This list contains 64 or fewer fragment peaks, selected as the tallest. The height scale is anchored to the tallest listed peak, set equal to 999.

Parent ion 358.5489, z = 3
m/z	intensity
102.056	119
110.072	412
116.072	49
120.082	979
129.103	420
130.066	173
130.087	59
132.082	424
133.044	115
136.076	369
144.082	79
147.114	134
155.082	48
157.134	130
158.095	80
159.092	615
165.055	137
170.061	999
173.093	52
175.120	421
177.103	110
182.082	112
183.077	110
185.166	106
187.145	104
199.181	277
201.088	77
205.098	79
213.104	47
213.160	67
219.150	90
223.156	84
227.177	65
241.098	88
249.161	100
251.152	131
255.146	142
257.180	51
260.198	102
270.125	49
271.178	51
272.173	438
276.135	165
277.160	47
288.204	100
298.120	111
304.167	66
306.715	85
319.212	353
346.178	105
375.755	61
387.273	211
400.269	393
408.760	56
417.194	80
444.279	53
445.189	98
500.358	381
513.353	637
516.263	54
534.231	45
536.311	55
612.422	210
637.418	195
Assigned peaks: y1+ (175.120) | y2+ (272.173) | y3+ (400.269) | y4+ (513.353) | y4++ (257.180) | y5+ (612.422) | y5++ (306.715) | y7++ (408.760) | y8++ (444.279) | y1-NH3+ (158.095) | y2-NH3+ (255.146) | int(AGF) (276.135) | int(GFV) (304.167) | F immonium (120.082) | W immonium (159.092)
Top candidate: WAGFVIKPR (near certain, 99%)
Mods: none
Mass error: +6.2 ppm
Matched intensity: 37%
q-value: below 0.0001
Protein: Mitochondrial pyruvate carrier (CAALFM_CR08610WA, Q5A328)
Location: 68-76
Species: Candida albicans

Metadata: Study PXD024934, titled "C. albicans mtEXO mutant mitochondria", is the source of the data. The analysed material came from Candida albicans. Sample details: material: isolated mitochondria; extract: FASP trypsin digest. Proteolysis: trypsin. Mass spectrometer LTQ Orbitrap Elite, fragmentation HCD.